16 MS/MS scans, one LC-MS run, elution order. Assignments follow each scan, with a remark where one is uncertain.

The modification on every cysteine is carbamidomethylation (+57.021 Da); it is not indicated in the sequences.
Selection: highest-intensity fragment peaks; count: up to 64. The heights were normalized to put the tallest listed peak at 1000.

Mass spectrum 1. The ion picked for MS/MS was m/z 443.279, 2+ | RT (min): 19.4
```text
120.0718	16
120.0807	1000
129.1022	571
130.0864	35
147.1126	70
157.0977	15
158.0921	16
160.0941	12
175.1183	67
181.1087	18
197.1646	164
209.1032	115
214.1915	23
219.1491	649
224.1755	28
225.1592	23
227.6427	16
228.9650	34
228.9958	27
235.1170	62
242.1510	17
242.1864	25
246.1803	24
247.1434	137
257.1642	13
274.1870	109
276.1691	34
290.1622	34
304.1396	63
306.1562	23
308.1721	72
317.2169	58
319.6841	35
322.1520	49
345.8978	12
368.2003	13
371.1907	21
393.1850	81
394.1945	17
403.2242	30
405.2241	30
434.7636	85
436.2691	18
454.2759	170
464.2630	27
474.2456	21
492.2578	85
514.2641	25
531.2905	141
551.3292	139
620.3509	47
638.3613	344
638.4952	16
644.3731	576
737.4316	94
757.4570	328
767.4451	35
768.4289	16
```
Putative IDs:
1. KIIQEVR, 0.95
Annotated peaks:
158.0921	y1-NH3
175.1183	y1
214.1915	a2
224.1755	b2-H2O
225.1592	b2-NH3
242.1864	b2
257.1642	y2-NH3
274.1870	y2
371.1907	int. IQE
434.7636	parent-NH3++
514.2641	y4-NH3
531.2905	y4
644.3731	y5
757.4570	y6

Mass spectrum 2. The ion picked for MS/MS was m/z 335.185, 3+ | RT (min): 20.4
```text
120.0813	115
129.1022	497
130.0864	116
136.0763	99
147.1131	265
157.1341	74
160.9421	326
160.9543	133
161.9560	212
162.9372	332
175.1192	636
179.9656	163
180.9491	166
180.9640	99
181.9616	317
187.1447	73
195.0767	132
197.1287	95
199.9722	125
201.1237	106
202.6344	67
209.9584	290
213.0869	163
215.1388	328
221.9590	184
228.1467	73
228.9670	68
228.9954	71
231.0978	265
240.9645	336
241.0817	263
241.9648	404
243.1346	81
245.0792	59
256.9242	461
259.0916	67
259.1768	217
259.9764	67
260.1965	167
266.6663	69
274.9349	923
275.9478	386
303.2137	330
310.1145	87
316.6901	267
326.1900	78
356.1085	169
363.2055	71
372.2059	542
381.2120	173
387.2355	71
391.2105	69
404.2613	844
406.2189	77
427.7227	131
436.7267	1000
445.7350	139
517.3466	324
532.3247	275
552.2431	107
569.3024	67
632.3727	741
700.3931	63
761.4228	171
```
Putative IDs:
1. EIDELTRK, 0.65
2. EIEDLTRK, 0.15
Annotated peaks, assuming the first:
129.1022	y1-H2O
130.0864	y1-NH3
147.1131	y1
202.6344	y3++
215.1388	a2
243.1346	b2
259.1768	y4++
303.2137	y2
372.2059	y6-H2O++
381.2120	y6++
387.2355	y3-NH3
404.2613	y3
517.3466	y4
761.4228	y6

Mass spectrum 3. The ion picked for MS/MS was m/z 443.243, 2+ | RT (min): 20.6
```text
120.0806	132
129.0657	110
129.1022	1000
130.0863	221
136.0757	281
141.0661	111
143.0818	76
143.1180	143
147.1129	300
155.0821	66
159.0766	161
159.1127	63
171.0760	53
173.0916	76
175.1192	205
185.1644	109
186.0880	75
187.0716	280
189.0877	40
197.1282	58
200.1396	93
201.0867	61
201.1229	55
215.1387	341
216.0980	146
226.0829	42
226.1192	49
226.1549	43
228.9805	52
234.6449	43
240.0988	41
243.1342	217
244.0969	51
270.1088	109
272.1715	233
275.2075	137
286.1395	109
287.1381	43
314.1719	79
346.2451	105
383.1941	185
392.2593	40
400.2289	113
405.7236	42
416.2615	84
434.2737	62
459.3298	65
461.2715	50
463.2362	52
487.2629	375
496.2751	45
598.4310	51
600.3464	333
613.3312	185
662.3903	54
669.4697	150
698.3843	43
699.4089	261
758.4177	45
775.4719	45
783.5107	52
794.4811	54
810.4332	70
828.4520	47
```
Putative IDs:
1. GEVLSPQR, 0.95
Annotated peaks:
159.0766	a2
175.1192	y1
187.0716	b2
286.1395	b3
400.2289	y3
405.7236	y7-H2O++
487.2629	y4
600.3464	y5
699.4089	y6
828.4520	y7

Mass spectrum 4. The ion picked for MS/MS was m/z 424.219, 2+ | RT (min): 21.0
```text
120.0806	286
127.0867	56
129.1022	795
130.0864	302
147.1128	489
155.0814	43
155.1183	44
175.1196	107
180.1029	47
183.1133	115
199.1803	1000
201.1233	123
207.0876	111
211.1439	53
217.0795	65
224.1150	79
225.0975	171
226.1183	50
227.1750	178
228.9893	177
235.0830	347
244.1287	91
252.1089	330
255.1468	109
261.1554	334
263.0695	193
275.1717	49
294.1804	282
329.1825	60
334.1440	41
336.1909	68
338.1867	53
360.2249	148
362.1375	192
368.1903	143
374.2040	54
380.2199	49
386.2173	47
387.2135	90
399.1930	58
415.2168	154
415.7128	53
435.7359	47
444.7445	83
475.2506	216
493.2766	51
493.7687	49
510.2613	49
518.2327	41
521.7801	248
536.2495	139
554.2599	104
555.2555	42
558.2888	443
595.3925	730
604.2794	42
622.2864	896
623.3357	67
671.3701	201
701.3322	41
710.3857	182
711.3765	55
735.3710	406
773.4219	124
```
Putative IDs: unknown

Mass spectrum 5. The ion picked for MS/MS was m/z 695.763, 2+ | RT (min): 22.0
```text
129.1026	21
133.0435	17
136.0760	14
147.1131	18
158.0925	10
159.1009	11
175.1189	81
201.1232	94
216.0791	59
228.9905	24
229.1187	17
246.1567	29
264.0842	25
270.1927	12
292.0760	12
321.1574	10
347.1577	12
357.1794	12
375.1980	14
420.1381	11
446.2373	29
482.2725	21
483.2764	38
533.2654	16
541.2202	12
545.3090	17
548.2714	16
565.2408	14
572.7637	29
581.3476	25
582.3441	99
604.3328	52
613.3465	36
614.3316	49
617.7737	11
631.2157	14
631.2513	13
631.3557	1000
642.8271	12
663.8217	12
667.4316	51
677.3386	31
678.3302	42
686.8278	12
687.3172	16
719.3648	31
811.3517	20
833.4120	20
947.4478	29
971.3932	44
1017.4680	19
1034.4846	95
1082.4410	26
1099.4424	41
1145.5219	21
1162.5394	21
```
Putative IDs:
1. CMQCDYTQER, 0.80
Annotated peaks:
133.0435	a1
136.0760	imm(Y)
158.0925	y1-NH3
175.1189	y1
264.0842	a2
292.0760	b2
420.1381	b3
533.2654	y4
541.2202	y8-H2O++
678.3302	y5-H2O
811.3517	y6
971.3932	y7
1082.4410	y8-NH3
1099.4424	y8

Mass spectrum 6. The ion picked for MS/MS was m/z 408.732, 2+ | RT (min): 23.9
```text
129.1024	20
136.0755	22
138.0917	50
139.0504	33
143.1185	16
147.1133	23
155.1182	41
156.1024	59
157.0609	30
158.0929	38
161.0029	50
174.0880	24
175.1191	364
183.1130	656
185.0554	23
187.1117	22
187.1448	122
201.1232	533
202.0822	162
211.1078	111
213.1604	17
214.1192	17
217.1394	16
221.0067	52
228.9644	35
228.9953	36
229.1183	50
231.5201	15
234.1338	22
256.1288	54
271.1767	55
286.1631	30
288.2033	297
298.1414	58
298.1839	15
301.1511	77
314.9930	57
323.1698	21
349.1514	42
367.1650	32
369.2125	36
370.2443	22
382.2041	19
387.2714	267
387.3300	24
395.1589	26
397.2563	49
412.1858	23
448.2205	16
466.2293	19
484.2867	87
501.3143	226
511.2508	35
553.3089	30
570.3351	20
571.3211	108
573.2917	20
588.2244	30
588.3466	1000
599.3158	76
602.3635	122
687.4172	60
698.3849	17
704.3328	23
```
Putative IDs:
1. EVSNVLR, 0.98
Annotated peaks:
158.0929	y1-NH3
174.0880	int. SN-CO
175.1191	y1
201.1232	a2
202.0822	int. SN
211.1078	b2-H2O
213.1604	int. VL
214.1192	int. NV
229.1183	b2
271.1767	y2-NH3
286.1631	y5-NH3++
288.2033	y2
298.1414	b3-H2O
301.1511	int. VSN
370.2443	y3-NH3
387.2714	y3
412.1858	b4-H2O
484.2867	y4-NH3
501.3143	y4
511.2508	b5-H2O
570.3351	y5-H2O
571.3211	y5-NH3
588.3466	y5
687.4172	y6

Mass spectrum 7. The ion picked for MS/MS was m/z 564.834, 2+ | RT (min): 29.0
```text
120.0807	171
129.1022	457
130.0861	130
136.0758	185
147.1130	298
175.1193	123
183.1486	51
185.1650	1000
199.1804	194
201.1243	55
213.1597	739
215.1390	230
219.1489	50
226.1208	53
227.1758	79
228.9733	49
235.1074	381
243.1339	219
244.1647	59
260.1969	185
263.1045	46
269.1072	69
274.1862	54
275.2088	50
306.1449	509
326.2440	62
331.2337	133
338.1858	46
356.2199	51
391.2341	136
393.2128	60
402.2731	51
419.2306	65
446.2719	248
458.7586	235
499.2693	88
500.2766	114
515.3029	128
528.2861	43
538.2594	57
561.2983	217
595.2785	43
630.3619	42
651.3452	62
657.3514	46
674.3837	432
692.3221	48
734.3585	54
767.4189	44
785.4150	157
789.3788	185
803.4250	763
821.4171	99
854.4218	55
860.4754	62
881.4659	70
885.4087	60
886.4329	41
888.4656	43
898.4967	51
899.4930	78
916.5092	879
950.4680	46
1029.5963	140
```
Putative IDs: none found

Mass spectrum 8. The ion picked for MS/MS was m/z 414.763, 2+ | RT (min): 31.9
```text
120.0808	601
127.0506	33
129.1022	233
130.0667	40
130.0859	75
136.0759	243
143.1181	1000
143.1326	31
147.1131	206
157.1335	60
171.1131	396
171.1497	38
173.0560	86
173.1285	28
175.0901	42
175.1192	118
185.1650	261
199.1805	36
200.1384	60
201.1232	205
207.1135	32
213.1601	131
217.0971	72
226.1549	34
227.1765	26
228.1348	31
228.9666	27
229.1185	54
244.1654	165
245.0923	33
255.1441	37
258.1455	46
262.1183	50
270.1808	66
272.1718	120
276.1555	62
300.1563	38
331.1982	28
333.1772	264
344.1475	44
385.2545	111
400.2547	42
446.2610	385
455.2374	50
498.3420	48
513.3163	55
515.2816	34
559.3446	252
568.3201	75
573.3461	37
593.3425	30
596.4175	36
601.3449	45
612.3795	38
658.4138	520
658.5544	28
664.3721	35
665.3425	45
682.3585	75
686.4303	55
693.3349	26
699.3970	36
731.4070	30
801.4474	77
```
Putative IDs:
1. GLVIAVEK, 0.75
Annotated peaks:
129.1022	y1-H2O
130.0859	y1-NH3
143.1181	a2
147.1131	y1
171.1131	b2
185.1650	int. LV-CO
201.1232	int. VE-CO
213.1601	int. LV
229.1185	int. VE
258.1455	y2-H2O
270.1808	b3
276.1555	y2
300.1563	int. AVE
446.2610	y4
559.3446	y5
658.4138	y6

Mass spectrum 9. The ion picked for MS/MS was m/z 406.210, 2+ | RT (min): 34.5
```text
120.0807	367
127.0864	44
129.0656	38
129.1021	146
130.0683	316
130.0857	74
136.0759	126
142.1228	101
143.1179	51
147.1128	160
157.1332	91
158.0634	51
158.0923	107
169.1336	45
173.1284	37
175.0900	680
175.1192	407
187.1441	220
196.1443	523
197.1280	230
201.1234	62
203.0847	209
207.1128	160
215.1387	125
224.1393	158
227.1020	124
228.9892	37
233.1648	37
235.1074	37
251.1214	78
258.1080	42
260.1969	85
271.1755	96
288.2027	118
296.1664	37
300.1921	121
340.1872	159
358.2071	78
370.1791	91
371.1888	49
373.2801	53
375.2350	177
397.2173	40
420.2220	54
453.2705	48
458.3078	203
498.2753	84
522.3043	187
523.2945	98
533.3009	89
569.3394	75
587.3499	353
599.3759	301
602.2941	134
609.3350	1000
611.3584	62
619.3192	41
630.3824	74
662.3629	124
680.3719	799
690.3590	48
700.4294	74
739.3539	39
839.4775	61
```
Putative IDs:
1. MASFSLR, 0.98
Annotated peaks:
120.0807	imm(F)
158.0923	y1-NH3
173.1284	int. SL-CO
175.0900	a2
175.1192	y1
201.1234	int. SL
203.0847	b2
207.1128	int. SF-CO
235.1074	int. SF
271.1755	y2-NH3
288.2027	y2
296.1664	y5-H2O++
358.2071	y3-NH3
375.2350	y3
522.3043	y4
609.3350	y5
662.3629	y6-H2O
680.3719	y6

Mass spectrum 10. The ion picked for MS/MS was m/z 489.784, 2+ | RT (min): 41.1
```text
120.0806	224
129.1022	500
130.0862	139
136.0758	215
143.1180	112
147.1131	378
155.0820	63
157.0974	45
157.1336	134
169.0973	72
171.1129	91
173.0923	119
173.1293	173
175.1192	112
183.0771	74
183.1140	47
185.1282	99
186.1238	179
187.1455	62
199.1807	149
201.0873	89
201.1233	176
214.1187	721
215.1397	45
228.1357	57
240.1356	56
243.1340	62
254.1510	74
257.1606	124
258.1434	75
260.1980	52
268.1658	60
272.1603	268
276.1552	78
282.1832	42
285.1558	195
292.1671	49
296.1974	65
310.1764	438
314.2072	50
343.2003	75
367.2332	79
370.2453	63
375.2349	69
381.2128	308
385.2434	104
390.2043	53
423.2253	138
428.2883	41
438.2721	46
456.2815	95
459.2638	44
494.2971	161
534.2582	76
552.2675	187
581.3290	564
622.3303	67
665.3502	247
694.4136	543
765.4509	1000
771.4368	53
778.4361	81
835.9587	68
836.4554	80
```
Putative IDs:
1. GGVALSLAYK, 0.99
Annotated peaks:
129.1022	y1-H2O
130.0862	y1-NH3
136.0758	imm(Y)
143.1180	int. VA-CO
147.1131	y1
157.0974	int. GV
157.1336	int. AL-CO
171.1129	int. VA
173.1293	int. LS-CO
183.1140	int. LS-H2O
185.1282	int. AL
186.1238	a3
201.1233	int. LS
214.1187	b3
228.1357	int. GVA
254.1510	int. ALS-H2O
257.1606	a4
272.1603	int. ALS
285.1558	b4
292.1671	y2-H2O
296.1974	int. LSL-H2O
310.1764	y2
314.2072	int. LSL
381.2128	y3
385.2434	int. ALSL
494.2971	y4
581.3290	y5
694.4136	y6
765.4509	y7

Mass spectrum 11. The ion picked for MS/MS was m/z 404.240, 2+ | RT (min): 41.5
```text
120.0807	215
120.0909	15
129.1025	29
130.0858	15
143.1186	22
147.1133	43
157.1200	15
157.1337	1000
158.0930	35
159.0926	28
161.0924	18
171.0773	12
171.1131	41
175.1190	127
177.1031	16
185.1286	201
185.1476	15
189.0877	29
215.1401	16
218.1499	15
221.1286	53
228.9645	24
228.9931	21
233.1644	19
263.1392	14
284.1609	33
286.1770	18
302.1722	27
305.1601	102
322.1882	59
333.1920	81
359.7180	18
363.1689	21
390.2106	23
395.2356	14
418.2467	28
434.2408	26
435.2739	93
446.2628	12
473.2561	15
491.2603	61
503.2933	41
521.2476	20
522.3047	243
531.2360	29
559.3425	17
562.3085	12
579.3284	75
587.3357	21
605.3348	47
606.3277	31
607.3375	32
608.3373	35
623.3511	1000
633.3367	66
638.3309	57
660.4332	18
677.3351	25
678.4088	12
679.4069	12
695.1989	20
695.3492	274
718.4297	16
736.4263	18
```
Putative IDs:
1. AITSLFR, 0.95
Annotated peaks:
120.0807	imm(F)
157.1337	a2
158.0930	y1-NH3
161.0924	int. TS-CO
171.0773	int. TS-H2O
175.1190	y1
185.1286	b2
189.0877	int. TS
215.1401	int. IT
284.1609	int. ITS-H2O
286.1770	b3
302.1722	int. ITS
305.1601	y2-NH3
322.1882	y2
359.7180	y6-H2O++
395.2356	parent-H2O++
418.2467	y3-NH3
435.2739	y3
522.3047	y4
606.3277	y5-NH3
623.3511	y5
718.4297	y6-H2O

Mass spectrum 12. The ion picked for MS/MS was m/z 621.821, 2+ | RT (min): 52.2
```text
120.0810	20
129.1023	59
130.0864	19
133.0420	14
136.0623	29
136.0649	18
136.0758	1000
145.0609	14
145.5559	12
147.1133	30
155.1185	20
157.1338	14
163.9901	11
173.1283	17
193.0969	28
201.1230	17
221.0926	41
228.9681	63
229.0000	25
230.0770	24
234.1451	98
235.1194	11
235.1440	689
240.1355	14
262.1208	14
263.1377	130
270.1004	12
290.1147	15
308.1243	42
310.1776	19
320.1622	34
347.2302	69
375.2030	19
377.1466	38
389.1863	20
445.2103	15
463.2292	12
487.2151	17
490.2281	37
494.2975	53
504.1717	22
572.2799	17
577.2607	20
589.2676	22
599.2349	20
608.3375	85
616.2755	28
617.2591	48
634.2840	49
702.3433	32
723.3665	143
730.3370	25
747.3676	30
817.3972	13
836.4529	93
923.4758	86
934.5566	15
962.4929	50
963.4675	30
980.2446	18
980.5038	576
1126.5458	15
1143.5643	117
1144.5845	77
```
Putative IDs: unknown

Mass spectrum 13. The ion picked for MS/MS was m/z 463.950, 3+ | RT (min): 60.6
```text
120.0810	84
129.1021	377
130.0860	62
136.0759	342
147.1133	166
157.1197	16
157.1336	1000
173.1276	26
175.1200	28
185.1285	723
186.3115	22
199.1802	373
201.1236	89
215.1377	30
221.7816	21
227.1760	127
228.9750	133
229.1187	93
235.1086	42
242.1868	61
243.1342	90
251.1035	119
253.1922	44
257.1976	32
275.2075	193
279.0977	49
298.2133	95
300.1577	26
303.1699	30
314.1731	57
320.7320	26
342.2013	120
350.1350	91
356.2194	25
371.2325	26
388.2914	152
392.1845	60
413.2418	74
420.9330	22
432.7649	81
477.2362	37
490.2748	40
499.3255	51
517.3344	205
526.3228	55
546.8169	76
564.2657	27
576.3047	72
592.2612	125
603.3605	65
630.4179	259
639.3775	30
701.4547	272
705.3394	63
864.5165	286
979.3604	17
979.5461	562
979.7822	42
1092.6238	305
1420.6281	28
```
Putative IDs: unidentified

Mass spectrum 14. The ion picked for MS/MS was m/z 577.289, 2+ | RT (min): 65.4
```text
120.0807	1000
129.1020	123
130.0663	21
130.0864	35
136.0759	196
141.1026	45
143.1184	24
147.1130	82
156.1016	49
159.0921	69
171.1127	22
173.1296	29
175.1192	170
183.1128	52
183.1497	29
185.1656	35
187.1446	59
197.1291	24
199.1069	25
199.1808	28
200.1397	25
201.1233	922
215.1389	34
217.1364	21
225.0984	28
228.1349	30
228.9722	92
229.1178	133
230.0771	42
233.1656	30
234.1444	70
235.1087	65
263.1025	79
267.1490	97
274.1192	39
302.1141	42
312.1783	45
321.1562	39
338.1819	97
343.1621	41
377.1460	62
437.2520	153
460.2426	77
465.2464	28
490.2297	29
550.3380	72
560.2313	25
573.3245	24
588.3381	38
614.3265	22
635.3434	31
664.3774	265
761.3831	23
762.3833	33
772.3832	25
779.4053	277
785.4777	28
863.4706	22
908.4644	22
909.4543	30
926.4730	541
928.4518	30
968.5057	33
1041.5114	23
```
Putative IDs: no confident match

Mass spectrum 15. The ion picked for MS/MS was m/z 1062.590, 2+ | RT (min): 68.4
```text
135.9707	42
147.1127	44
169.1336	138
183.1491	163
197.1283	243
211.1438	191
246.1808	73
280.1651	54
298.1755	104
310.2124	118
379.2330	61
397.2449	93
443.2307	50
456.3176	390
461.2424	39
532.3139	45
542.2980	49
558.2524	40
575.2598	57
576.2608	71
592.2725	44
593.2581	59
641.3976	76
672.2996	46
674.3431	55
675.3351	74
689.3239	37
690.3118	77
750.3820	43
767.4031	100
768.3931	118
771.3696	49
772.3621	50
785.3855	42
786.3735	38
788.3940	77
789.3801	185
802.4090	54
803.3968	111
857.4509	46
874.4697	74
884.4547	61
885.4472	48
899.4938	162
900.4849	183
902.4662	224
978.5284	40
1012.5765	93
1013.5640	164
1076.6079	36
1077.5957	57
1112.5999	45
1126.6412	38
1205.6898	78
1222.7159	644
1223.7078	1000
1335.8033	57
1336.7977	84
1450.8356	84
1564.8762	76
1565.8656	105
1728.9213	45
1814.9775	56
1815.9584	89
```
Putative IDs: no peptide assigned

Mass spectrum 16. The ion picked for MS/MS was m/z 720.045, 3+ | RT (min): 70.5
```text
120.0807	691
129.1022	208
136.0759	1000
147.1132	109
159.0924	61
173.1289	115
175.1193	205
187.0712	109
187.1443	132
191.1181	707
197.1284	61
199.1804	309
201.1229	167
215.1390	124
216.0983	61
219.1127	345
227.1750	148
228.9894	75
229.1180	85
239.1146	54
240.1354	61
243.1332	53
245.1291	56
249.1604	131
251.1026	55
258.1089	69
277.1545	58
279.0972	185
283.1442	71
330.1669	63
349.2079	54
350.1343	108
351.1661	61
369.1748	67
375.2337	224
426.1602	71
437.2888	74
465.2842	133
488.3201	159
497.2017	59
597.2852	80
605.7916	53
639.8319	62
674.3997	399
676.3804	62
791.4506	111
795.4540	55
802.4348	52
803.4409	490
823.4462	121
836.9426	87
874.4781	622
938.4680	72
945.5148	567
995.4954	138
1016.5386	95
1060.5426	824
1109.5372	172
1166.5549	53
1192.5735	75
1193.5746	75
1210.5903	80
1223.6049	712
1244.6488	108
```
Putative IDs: not identified

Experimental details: Experimental condition: organism: Metallosphaera javensis and Candidatus Micrarchaeota ARM-1; material: whole cells; treatment: co-culture with symbiont ARM-1. The digestion used trypsin. Instrument: Orbitrap Exploris 480; fragmentation: HCD.